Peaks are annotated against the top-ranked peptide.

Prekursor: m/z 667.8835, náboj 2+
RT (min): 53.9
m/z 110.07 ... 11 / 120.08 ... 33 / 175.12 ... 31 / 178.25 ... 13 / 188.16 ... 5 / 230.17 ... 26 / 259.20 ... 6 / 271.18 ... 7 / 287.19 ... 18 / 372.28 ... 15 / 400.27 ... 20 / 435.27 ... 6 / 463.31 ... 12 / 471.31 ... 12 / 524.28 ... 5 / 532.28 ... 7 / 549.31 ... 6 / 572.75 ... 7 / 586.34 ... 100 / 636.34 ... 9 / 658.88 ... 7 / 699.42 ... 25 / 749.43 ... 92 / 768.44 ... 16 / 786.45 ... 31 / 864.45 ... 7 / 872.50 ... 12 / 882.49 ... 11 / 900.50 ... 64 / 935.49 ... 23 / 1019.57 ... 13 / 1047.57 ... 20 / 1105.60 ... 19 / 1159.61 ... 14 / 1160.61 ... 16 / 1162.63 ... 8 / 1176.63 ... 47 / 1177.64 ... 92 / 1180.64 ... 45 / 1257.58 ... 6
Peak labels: 120.08 -> imm. F, 175.12 -> y1+, 230.17 -> whole tag, 259.20 -> a1+, 271.18 -> y2-NH3+, 287.19 -> b1+, 372.28 -> a2+, 400.27 -> b2+, 435.27 -> y3+, 471.31 -> b3+, 532.28 -> y4-NH3+, 549.31 -> y4+, 586.34 -> b4+, 636.34 -> y5+, 658.88 -> precursor-H2O++, 699.42 -> b5+, 749.43 -> y6+, 768.44 -> b6-H2O+, 786.45 -> b6+, 864.45 -> y7+, 872.50 -> a7+, 882.49 -> b7-H2O+, 900.50 -> b7+, 935.49 -> y8+, 1019.57 -> a8+, 1047.57 -> b8+
Call: [TMT6plex]-GIAN[Deamidated]LSNFIR (confidence 99%)
PTMs: a TMT 6/10/11-plex tag on the N-terminus and deamidation on N4; Molecular formula: C57[13C]4H100N15[15N]O17; Error: -2.4 ppm; Intensity explained: 67%; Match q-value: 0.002

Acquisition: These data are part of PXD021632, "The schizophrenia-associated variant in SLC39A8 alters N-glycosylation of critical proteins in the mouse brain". Sample from Mus musculus. Cortex lysed in SDS, S-trap tryptic digestion, N-glycopeptide enrichment by HILIC and multi-lectin (ConA, WGA, RCA120), PNGase F deglycosylation, TMT 10-plex labelling, high-pH fractionation into 15 fractions, Orbitrap Fusion Lumos LC-MS/MS. The sample: material: cerebral cortex; time: adult; extract: N-glycopeptides (HILIC and multi-lectin enrichment, PNGase F deglycosylated); fraction: 13. Proteins were proteolysed with trypsin. These are HCD spectra acquired on Orbitrap Fusion Lumos.